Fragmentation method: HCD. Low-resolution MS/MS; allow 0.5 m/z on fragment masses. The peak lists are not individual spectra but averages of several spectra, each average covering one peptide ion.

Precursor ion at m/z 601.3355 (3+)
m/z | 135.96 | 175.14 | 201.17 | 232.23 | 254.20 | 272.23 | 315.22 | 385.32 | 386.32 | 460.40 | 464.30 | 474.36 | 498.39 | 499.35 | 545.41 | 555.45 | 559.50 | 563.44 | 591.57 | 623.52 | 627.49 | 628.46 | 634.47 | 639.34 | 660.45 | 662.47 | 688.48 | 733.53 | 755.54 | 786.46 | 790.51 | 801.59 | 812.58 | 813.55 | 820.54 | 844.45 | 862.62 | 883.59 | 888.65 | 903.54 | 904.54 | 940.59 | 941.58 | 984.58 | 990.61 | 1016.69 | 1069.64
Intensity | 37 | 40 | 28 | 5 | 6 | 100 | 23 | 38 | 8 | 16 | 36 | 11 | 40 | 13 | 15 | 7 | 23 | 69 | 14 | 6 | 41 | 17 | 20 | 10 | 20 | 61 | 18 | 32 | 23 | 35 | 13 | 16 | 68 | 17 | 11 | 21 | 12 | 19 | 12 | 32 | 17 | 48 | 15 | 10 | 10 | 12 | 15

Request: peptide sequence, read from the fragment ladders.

The precursor ion (m/z 601.3355, charge 3+) has a neutral mass of 1800.985 Da.

y ladder, starting at 19.018 for water plus a proton, read from the C-terminus:
y1 175.14: +156.12 = R
y2 272.23: +97.09 = P
y3 385.32: +113.09 = L/I
y4 498.39: +113.07 = L/I
y5 627.49: +129.10 = E
y6 755.54: +128.05 = K/Q
y7 812.58: +57.04 = G
y8 883.59: +71.01 = A
y9 940.59: +57.00 = G
y10 1069.64: +129.05 = E
From the last y ion up to MH+: 732.35 = an open gap

Take a proton (1.007) as the start and read the b series from the N-terminus:
b? 464.30: +463.29 = an open gap
b? 563.44: +99.14 = V
b? 662.47: +99.03 = V
b? 733.53: +71.06 = A
b? 862.62: +129.09 = E
b? 990.61: +127.99 = a gap that could be K/Q, or A + G

Partial sequence: {463.29}VVAEGAG(K/Q)ELLPR. Mass does not tell L from I, so L stands for either.

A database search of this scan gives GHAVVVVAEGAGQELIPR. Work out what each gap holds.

GHAVV weighs 463.254, for the gap of 463.29.
The peptide's calculated mass is 1800.985 Da.

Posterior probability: 99%
Ion assignments: 175.14 y_1, 272.23 y_2, 385.32 y_3, 498.39 y_4, 627.49 y_5, 755.54 y_6, 812.58 y_7, 883.59 y_8, 940.59 y_9, 1069.64 y_10, 464.30 b_5, 563.44 b_6, 662.47 b_7, 733.53 b_8, 862.62 b_9, 460.40 b_10++, 990.61 b_11, 254.20 y_2-H2O, 545.41 b_6-H2O, 634.47 a_7, 386.32 y_3 M+1, 499.35 y_4 M+1, 628.46 y_5 M+1, 813.55 y_7 M+1, 941.58 y_9 M+1